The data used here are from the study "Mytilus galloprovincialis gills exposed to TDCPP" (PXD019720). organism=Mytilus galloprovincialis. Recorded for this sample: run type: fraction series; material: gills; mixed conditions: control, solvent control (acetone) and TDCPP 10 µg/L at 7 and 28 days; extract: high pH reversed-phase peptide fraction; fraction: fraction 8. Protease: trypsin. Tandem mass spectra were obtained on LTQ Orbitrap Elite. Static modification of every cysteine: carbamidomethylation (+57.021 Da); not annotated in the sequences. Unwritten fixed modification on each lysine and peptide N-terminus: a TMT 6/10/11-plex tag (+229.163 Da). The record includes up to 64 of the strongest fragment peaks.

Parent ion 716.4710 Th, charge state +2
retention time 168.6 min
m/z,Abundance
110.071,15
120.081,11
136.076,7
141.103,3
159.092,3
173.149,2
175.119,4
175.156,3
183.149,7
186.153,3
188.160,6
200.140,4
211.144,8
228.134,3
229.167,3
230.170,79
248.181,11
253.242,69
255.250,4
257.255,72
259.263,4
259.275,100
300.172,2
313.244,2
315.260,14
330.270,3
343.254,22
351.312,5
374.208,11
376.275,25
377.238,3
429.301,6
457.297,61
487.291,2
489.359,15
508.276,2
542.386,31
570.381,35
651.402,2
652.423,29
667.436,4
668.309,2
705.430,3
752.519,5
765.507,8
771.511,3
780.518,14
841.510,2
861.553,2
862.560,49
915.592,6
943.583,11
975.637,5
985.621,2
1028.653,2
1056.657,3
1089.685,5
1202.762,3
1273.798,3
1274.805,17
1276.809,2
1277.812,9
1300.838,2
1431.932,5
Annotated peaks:
mz,ion
136.076,immonium Y
183.149,internal-LP-CO
200.140,internal-NL-CO
211.144,internal-LP
228.134,internal-NL
230.170,whole tag
315.260,a(1)
343.254,b(1)
374.208,internal-PIY
376.275,y(1)
429.301,a(2)
457.297,b(2)
487.291,internal-LPIY
489.359,y(2)
542.386,a(3)
570.381,b(3)
652.423,y(3)
667.436,b(4)
752.519,a(5)
765.507,y(4)
780.518,b(5)
862.560,y(5)
915.592,a(6)
943.583,b(6)
975.637,y(6)
1056.657,b(7)
1089.685,y(7)
1431.932,prec
Top hit: LNLPIYIK [confident]
Elemental formula: C64[13C]8H120N12[15N]2O15 | Monoisotopic mass: 1430.9267 Da | Precursor error: +0.5 ppm | Matched intensity: 55% | From protein: Cytosol aminopeptidase (MGAL_10B092340A, A0A8B6DRY9) | Position in protein: 343-350 | Neutral mass: 1430.927 Da | Order not fixed by the main ion series: none